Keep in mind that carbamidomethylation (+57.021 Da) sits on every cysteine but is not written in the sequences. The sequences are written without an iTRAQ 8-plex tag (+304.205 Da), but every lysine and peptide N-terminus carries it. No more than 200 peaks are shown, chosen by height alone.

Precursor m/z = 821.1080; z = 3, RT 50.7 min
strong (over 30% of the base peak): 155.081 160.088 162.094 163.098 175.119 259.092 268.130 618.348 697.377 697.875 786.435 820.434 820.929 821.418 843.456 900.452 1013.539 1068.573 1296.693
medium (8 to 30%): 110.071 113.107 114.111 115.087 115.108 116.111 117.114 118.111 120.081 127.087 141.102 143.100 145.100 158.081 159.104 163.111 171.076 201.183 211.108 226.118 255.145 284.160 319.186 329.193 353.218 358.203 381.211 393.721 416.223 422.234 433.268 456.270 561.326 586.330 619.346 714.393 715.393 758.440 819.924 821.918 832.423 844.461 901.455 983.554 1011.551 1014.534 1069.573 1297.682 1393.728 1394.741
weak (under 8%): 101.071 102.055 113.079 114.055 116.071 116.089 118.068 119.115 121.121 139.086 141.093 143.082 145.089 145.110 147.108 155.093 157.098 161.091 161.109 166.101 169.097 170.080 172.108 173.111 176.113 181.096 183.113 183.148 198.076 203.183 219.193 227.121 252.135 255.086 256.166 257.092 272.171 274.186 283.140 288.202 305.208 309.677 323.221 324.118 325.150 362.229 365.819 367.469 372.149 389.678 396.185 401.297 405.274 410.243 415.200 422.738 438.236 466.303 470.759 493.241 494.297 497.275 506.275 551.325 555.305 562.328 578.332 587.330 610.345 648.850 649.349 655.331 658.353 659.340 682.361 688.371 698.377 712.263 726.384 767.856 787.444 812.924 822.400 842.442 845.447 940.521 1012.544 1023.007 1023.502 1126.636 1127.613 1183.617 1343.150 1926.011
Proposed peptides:
1. GAQGPAGPAGPP[Oxidation]GLIGEQGISGPR [fair, 70%]
Fragment matches:
* 101.071 = imm Q
* 102.055 = imm E
* 113.107 = reporter ion
* 114.111 = reporter ion
* 115.108 = reporter ion
* 116.111 = reporter ion
* 117.114 = reporter ion
* 118.111 = reporter ion
* 119.115 = reporter ion
* 121.121 = reporter ion
* 127.087 = int GP-CO
* 141.102 = int PA-CO
* 143.082 = int P[Oxidation]G-CO
* 155.081 = int GP
* 169.097 = int PA
* 171.076 = int P[Oxidation]G
* 175.119 = y1
* 183.113 = int PP[Oxidation]-CO
* 211.108 = int PP[Oxidation]
* 226.118 = int GPA
* 227.121 = int GPA iso1
* 255.145 = y2-NH3
* 268.130 = int GPP[Oxidation]
* 272.171 = y2
* 283.140 = int QGP
* 284.160 = int P[Oxidation]GL
* 325.150 = int GPP[Oxidation]G
* 329.193 = y3
* 362.229 = b1
* 372.149 = int GEQG
* 381.211 = int PP[Oxidation]GL
* 405.274 = a2
* 416.223 = y4
* 433.268 = b2
* 493.241 = int PAGPP[Oxidation]G
* 494.297 = int PP[Oxidation]GLI
* 555.305 = y11-NH3(2+)
* 561.326 = b3
* 562.328 = b3 iso1
* 586.330 = y6
* 587.330 = y6 iso1
* 618.348 = b4
* 619.346 = b4 iso1
* 648.850 = y13(2+)
* 649.349 = y13(2+) iso1
* 688.371 = y14-H2O(2+)
* 697.377 = y14(2+)
* 697.875 = y14(2+) iso1
* 698.377 = y14(2+) iso2
* 714.393 = y7
* 715.393 = y7 iso1
* 758.440 = a6
* 786.435 = b6
* 787.444 = b6 iso1
* 843.456 = b7
* 844.461 = b7 iso1
* 900.452 = y9
* 901.455 = y9 iso1
* 940.521 = b8
* 983.554 = a9
* 1011.551 = b9
* 1013.539 = y10
* 1014.534 = y10 iso1
* 1068.573 = b10
* 1069.573 = b10 iso1
* 1126.636 = y11
* 1296.693 = y13
* 1393.728 = y14
* 1394.741 = y14 iso1

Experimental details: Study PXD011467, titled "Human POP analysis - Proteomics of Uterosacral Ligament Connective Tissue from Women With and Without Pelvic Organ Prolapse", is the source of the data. The sample was taken from Homo sapiens. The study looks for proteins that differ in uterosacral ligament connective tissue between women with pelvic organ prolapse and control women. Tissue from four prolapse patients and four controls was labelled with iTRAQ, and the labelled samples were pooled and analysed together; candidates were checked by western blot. Experimental condition: material: uterosacral ligament connective tissue. Protease: trypsin. Instrument | Q Exactive.